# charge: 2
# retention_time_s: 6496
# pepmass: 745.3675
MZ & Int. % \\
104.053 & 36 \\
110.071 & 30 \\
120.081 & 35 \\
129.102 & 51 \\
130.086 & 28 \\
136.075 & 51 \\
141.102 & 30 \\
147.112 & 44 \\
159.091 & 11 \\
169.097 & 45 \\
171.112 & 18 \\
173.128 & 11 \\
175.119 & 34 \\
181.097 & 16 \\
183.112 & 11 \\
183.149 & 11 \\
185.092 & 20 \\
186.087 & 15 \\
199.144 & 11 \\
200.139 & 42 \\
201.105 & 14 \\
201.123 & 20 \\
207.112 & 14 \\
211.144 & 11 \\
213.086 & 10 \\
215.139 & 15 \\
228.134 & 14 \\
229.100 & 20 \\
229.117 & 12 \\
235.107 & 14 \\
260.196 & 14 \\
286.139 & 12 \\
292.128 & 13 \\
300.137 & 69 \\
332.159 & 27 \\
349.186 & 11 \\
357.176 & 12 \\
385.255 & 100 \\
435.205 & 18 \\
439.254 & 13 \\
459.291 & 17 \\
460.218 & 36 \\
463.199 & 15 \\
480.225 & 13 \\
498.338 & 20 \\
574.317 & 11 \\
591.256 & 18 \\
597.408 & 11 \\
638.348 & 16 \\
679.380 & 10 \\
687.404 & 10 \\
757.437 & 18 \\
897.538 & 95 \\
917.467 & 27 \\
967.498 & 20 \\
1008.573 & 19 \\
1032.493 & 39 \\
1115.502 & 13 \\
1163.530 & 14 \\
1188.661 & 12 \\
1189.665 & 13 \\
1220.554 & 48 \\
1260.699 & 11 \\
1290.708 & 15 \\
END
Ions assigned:
104.053 → Imm-M
171.112 → b(2)
175.119 → y(1)
385.255 → y(3)
498.338 → y(4)
597.408 → y(5)
757.437 → y(6)
917.467 → y(7)
1032.493 → y(8)
1163.530 → y(9)
1220.554 → y(10)
Top candidate: LGVGMDC(+57.02)C(+57.02)VIPLR
Estimated confidence: very strong
Backbone bonds with an ion: 10 of 12; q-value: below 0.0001; Observed mass: 1488.720 Da
Further peaks fit a co-eluting peptide: MPAYQPLLDQAIK (2+, m/z 744.40): y(1) 147.112, b(2) 229.100, y(2) 260.196, b(3) 300.137, y(4) 459.291, b(4) 463.199, y(5) 574.317, b(5) 591.256, y(6) 687.404, y(8) 897.538, y(10) 1188.661

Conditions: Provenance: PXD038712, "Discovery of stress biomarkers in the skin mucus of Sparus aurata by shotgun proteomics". This sample is of Sparus aurata origin. The sample: material: skin mucus; treatment: hypoxia. The digest was prepared with trypsin. Recorded on Q Exactive.